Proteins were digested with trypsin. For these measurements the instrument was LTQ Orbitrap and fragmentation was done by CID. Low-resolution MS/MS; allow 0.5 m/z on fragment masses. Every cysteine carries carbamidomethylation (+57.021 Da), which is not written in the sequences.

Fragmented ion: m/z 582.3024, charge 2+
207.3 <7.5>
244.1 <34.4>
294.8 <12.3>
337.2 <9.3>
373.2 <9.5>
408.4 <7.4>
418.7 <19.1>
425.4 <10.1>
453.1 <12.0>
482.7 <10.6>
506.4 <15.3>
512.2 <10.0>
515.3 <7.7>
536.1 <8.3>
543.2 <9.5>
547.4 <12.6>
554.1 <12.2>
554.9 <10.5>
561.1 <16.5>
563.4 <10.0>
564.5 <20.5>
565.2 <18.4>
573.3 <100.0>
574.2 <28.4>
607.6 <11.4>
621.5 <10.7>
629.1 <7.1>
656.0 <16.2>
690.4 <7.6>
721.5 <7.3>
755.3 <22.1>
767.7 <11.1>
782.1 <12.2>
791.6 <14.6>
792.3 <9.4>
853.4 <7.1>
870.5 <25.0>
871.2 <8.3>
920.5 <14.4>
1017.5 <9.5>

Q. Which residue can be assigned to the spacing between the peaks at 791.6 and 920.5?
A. Spacing 128.9 -> glutamate (E), residue mass 129.0.

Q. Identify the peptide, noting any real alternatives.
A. NEEGLIVDFK
Confidence in the match: near certain
Other possibilities: none

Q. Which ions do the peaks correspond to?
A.
parent-H2O++	573.3
b2	244.1
b8	870.5
b7	755.3
y7	791.6
y8	920.5
y5	621.5
b9	1017.5
b5	543.2
b3	373.2
a5	515.3
b8-NH3	853.4

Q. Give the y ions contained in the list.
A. y5, y7 and y8.